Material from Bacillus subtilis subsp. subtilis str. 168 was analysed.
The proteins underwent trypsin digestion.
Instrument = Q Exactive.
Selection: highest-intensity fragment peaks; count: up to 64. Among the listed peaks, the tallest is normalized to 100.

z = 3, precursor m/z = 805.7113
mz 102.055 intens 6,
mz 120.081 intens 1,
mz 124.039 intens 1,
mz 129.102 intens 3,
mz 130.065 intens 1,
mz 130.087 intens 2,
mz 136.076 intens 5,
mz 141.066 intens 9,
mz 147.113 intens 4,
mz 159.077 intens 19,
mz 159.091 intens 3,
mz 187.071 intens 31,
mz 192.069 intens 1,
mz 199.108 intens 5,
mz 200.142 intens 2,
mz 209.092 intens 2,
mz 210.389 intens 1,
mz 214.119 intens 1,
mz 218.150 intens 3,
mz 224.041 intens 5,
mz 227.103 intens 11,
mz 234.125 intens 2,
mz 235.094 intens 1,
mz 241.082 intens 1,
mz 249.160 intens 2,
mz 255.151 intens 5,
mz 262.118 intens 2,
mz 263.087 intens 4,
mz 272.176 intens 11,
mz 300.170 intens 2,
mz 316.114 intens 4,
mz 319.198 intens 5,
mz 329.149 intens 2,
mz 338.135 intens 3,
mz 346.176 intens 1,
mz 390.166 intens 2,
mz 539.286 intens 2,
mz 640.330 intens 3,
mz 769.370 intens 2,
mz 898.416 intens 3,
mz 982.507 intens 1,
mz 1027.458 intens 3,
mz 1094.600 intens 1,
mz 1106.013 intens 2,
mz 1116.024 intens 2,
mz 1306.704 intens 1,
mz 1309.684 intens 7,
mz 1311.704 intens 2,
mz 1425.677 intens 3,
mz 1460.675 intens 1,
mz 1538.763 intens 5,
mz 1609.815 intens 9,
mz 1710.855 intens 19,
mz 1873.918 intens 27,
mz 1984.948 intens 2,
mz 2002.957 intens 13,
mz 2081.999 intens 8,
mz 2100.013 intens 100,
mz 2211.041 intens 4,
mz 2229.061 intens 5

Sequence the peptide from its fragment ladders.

The precursor at m/z 805.7113, charge 3+, has a neutral mass of 2414.112 Da.

y ladder from the C-terminus, baseline water + proton = 19.018:
y1 147.113: +128.095 = K
y2 218.150: +71.037 = A
y3 319.198: +101.048 = T
y5 539.286: +220.088 = a mass that would fit G + Y
y6 640.330: +101.044 = T
y7 769.370: +129.040 = E
y8 898.416: +129.046 = E
y9 1027.458: +129.042 = E
y? 1425.677: +398.219 = a gap, left open
y? 1538.763: +113.086 = L/I
y? 1609.815: +71.052 = A
y? 1710.855: +101.040 = T
y? 1873.918: +163.063 = Y
y? 2002.957: +129.039 = E
y? 2100.013: +97.056 = P
y? 2229.061: +129.048 = E
Final y -> MH+: 186.06 = a mass that would fit A + D, or E + G

From a start of one proton (1.007), the b ions read from the N-terminal end:
b? 187.071: +186.064 = a mass that would fit W, or A + D, or E + G
b? 316.114: +129.043 = E

Together the steps give [186.064]EPEYTAL[398.219]EEET[220.088]TAK, with each open stretch written as its mass. L is written for L/I.

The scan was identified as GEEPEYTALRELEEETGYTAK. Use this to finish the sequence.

186.064: GE, 186.064 by calculation
398.219: REL, 398.228 by calculation
220.088: GY, 220.085 by calculation
Total: 2414.113 Da calculated, 2414.112 Da from the precursor.

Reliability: 0.99
Peak labels: 147.113 y1; 218.150 y2; 319.198 y3; 539.286 y5; 640.330 y6; 769.370 y7; 898.416 y8; 1027.458 y9; 1425.677 y12; 1538.763 y13; 1609.815 y14; 1710.855 y15; 1873.918 y16; 2002.957 y17; 2100.013 y18; 2229.061 y19; 187.071 b2; 316.114 b3; 129.102 y1-H2O; 130.087 y1-NH3; 1984.948 y17-H2O; 2081.999 y18-H2O; 2211.041 y19-H2O; 159.077 a2; 199.108 int(EP-CO); 209.092 int(EP-H2O); 227.103 int(EP); 390.166 int(PEY); 102.055 imm(E); 136.076 imm(Y)